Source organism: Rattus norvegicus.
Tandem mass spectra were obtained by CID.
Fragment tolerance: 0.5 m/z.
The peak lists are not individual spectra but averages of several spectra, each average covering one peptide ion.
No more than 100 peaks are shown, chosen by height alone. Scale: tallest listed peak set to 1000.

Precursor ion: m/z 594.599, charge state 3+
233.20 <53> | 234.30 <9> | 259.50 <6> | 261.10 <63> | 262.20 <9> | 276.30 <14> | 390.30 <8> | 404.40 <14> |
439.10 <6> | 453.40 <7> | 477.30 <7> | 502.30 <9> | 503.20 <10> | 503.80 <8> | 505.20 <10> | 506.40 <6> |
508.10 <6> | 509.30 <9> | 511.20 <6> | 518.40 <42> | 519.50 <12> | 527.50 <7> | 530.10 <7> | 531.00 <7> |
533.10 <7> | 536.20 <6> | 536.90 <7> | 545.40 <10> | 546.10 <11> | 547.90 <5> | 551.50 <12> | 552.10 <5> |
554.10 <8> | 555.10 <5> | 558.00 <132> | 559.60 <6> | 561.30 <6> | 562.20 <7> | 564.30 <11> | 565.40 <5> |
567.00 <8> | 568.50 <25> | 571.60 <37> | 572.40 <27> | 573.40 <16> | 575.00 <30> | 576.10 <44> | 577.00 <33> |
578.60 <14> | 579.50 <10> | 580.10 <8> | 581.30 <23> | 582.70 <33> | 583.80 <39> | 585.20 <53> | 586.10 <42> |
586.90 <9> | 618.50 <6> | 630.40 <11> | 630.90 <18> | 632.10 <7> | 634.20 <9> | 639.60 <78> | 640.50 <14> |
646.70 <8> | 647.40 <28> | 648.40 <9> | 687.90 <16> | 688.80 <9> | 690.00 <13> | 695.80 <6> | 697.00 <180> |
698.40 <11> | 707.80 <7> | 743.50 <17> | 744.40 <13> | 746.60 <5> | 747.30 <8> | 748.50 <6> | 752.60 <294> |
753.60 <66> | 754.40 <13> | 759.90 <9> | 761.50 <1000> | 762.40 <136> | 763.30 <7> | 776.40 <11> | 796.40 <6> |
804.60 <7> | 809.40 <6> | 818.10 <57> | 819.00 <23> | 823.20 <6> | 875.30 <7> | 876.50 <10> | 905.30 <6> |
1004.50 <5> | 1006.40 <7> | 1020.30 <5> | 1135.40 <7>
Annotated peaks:
y4+: 518.40
y5+: 647.40
y9++: 575.00
y10++: 639.60
y11++: 697.00
y12++: 761.50
y13++: 818.10
b2+: 261.10
b9++: 568.50
y12-H2O++: 752.60
a2+: 233.20
y4+ isotope: 519.50
y5+ isotope: 648.40
Peptide: FLEDEKDEEENQTR
Confidence in the match: very high
Explained intensity: 59%